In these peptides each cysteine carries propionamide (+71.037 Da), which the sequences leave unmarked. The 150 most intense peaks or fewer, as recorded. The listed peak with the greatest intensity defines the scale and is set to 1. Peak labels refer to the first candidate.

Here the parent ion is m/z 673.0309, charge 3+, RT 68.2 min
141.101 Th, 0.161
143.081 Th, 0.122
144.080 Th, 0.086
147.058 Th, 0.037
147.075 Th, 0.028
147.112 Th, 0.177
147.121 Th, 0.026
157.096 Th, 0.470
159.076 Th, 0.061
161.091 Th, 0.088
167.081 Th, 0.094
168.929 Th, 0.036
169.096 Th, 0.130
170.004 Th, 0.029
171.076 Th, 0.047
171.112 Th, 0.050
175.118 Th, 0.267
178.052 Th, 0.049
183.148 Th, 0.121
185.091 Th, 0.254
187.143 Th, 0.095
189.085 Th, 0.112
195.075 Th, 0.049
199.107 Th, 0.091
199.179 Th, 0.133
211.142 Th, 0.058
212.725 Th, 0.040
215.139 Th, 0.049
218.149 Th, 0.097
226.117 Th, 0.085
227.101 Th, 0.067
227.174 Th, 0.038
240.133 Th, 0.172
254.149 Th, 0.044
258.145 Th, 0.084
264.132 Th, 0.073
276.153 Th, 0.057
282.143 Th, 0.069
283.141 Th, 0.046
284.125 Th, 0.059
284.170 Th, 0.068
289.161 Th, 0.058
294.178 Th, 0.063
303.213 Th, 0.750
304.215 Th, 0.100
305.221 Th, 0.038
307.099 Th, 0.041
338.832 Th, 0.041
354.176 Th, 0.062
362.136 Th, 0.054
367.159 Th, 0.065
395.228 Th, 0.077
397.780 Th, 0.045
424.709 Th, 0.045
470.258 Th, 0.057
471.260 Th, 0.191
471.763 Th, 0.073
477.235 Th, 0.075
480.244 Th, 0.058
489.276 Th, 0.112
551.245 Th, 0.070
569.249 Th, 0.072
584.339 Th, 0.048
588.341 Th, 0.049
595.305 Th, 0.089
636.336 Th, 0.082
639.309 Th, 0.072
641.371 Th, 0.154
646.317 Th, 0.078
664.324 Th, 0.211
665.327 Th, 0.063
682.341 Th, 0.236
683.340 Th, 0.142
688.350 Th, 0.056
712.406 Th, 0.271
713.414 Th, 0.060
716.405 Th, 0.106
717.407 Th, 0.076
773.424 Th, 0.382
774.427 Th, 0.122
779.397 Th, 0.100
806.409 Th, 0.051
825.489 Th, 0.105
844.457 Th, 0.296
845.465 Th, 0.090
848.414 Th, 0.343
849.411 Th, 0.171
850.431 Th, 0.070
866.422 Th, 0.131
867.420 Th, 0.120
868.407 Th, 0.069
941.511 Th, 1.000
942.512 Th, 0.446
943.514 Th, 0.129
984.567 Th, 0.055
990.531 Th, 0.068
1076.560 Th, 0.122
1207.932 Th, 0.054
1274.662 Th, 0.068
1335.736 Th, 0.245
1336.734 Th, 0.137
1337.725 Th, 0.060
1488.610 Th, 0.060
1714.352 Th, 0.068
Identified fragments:
y(1)	175.118
y(2)	303.213
y(4)	489.276
y(5)	588.341
y(7)	716.405
y(8)	773.424
y(9)	844.457
y(10)	941.511
y(10) 2+	471.260
y(14)	1335.736
b(2)	185.091
b(3)	282.143
b(6)	569.249
b(7)	682.341
b(8)	779.397
b(9)	866.422
b(11)	1076.560
y(6)-H2O	641.371
b(2)-H2O	167.081
b(3)-H2O	264.132
b(6)-H2O	551.245
b(7)-H2O	664.324
b(9)-H2O	848.414
a(2)	157.096
a(3)	254.149
int(PA-CO)	141.101
int(GT)	159.076
int(PA)	169.096
int(AV)	171.112
int(LP-CO)	183.148
int(TL-CO)	187.143
int(PE-CO)	199.107
int(LP)	211.142
int(TL)	215.139
int(PAG)	226.117
int(PE)	227.101
int(PAGG)	283.141
int(PEG)	284.125
int(PAGGA)	354.176
int(LPSP)	395.228
int(PPEGTL)	595.305
y(2) isotope	304.215
y(2) 2nd isotope	305.221
y(10) 2+ isotope	471.763
b(7)-H2O isotope	665.327
b(7) isotope	683.340
y(7) isotope	717.407
y(8) isotope	774.427
y(9) isotope	845.465
b(9)-H2O isotope	849.411
b(9) isotope	867.420
y(10) isotope	942.512
y(10) 2nd isotope	943.514
y(14) isotope	1336.734
Peptide call: SPPEGTLPSPLPAGGAVADKR, probable
PTMs: none | Calculated monoisotopic mass: 2016.0640 Da | Precursor mass error: +3.4 ppm | Matched intensity: 71% | Cleavages seen: 14 of 20 | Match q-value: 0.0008 | Neutral mass: 2016.071 Da

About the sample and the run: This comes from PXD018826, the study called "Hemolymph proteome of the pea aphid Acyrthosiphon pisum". Sampled organism(s): Acyrthosiphon pisum. Experimental condition: strain: LL01; material: hemolymph; extract: hemolymph supernatant, 2D gel spot, trypsin digest; fraction: 2D gel spot 7. Enzymatic digestion was performed using trypsin. Spectrometer: Q Exactive.